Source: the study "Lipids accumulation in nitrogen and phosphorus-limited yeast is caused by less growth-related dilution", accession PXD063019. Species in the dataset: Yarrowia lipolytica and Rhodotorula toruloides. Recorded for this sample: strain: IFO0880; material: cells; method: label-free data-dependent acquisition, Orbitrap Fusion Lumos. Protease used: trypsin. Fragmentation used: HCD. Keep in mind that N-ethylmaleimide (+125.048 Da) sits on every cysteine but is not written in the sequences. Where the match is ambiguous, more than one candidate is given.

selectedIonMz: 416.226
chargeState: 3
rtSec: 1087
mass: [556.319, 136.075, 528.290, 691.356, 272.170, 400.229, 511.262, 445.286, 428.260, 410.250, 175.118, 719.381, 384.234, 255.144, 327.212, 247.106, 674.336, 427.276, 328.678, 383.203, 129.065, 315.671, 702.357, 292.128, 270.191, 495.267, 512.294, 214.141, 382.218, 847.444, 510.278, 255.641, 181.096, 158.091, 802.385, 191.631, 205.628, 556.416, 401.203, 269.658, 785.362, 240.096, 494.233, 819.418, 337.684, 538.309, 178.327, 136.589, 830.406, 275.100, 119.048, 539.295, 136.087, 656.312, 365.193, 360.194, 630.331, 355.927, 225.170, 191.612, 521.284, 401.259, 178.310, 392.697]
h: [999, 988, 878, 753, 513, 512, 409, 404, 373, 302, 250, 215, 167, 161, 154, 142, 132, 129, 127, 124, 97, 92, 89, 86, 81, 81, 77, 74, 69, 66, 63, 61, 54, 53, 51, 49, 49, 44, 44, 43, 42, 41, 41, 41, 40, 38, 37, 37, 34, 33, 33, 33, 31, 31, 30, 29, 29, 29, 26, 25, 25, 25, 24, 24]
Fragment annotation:
y_1 175.118
y_2 272.170
y_2 2+ 136.589
y_3 400.229
y_4 528.290
y_5 691.356
y_6 819.418
b_2 270.191
b_3 327.212
b_4 428.260
b_5 556.319
b_6 719.381
b_6 2+ 360.194
b_7 847.444
y_1-NH3 158.091
y_2-NH3 255.144
y_3-H2O 382.218
y_3-NH3 383.203
y_4-H2O 510.278
y_4-NH3 511.262
y_6-NH3 802.385
b_4-H2O 410.250
b_4-H2O 2+ 205.628
b_5-H2O 538.309
b_5-NH3 539.295
b_5-H2O 2+ 269.658
b_6-NH3 702.357
b_7-NH3 830.406
internal-QY 292.128
imm. Y 136.075
Peptide call: RLGTQYQQPR [firm, 99%]
Modifications: none; Calculated monoisotopic mass: 1245.6578 Da; Intensity explained: 76%; Bond coverage: 8 of 9; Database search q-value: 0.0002; Stretches of unproven order: R1-L2